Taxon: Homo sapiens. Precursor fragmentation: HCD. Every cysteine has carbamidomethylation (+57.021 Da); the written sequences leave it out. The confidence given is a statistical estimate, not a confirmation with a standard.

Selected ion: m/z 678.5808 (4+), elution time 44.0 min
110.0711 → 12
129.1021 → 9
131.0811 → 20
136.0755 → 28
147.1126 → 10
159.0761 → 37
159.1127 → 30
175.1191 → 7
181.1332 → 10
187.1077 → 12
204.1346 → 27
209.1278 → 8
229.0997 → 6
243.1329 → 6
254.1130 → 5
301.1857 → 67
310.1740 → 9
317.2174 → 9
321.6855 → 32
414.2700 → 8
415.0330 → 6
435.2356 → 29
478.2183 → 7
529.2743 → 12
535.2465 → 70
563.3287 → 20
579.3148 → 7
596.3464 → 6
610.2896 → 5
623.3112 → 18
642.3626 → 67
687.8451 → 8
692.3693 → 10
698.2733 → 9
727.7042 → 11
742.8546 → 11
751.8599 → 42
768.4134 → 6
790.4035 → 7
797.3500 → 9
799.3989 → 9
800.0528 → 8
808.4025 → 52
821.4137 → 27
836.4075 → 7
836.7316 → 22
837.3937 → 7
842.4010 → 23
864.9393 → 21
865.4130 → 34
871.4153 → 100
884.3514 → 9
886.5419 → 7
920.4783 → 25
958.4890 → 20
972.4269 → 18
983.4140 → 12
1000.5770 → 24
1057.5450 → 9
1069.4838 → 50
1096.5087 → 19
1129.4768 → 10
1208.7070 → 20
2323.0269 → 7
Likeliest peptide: VSESEHQWLLEQTSHVEEKPYR
Conf.: 99%
Other possibilities: none
PTMs: none
Elemental formula: C119H179N33O40
Monoisotopic mass: 2710.2987 Da
Precursor error: -1.7 ppm
Matched intensity: 43%
Bond coverage: 15 of 21
From protein: Alpha/beta-tubulin-N-acetyltransferase 9 (NAT9, Q9BTE0)
Residues: 179-200
Organism: Homo sapiens
Precursor neutral mass: 2710.294 Da
Peak assignments:
| m/z | ion |
|---|---|
| 175.1191 | y1+ |
| 435.2356 | y3+ |
| 563.3287 | y4+ |
| 692.3693 | y5+ |
| 821.4137 | y6+ |
| 920.4783 | y7+ |
| 1057.5450 | y8+ |
| 529.2743 | y8++ |
| 623.3112 | y10++ |
| 751.8599 | y12++ |
| 808.4025 | y13++ |
| 864.9393 | y14++ |
| 799.3989 | y19+++ |
| 842.4010 | y20+++ |
| 871.4153 | y21+++ |
| 187.1077 | b2+ |
| 797.3500 | b7+ |
| 983.4140 | b8+ |
| 1096.5087 | b9+ |
| 742.8546 | y12-H2O++ |
| 159.1127 | a2+ |
| 243.1329 | internal LE |
| 110.0711 | Imm-H |
| 136.0755 | Imm-Y |